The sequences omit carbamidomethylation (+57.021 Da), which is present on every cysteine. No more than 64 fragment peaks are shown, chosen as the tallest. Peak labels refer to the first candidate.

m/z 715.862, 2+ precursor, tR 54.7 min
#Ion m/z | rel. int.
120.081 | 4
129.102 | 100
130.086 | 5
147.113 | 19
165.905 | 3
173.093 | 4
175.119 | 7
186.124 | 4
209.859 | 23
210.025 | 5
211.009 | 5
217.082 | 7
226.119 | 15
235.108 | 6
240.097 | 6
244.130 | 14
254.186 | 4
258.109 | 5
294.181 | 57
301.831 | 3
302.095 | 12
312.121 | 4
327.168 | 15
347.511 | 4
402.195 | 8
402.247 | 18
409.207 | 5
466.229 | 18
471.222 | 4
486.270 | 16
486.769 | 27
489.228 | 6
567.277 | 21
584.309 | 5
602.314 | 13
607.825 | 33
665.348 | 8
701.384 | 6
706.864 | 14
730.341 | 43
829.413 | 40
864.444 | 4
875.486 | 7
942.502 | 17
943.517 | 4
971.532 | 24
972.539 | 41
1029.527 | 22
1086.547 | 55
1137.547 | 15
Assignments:
imm. F	120.081
y(1)-H2O	129.102
y(1)-NH3	130.086
y(1)	147.113
internal KG	186.124
b(2)	217.082
internal DK	244.130
y(2)	294.181
b(3)-H2O	327.168
b(4)	402.195
y(3)	409.207
y(4)	466.229
b(5)-H2O	471.222
b(5)	489.228
y(5)	567.277
b(6)-H2O	584.309
b(6)	602.314
y(11)++	607.825
y(12)++	665.348
b(7)	701.384
p-H2O++	706.864
y(6)	730.341
y(7)	829.413
b(8)	864.444
y(8)	942.502
y(9)	1029.527
y(10)	1086.547
b(11)	1137.547
Top hit: TDKGSIVYTGDFK 0.99
Mods: none | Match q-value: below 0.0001 | Protein match: Ribonuclease J (rnj, A0A3Q8CYS2) | Location: 150-162 | Organism: Liquorilactobacillus hordei | Precursor neutral mass: 1429.709 Da | Order taken from the database: none

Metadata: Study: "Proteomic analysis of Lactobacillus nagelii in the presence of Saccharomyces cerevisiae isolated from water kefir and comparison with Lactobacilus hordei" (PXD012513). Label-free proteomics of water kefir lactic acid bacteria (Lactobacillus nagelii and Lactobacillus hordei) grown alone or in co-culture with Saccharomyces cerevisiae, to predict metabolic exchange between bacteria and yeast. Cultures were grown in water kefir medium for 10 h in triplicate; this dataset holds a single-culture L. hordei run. Sample details: organism: Liquorilactobacillus hordei; strain: TMW 1.1822; material: whole culture cells; treatment: none (single culture); time: 10 hour; medium: water kefir medium. Proteins were cut into peptides with trypsin. The instrument was Q Exactive HF, and the fragmentation method was HCD.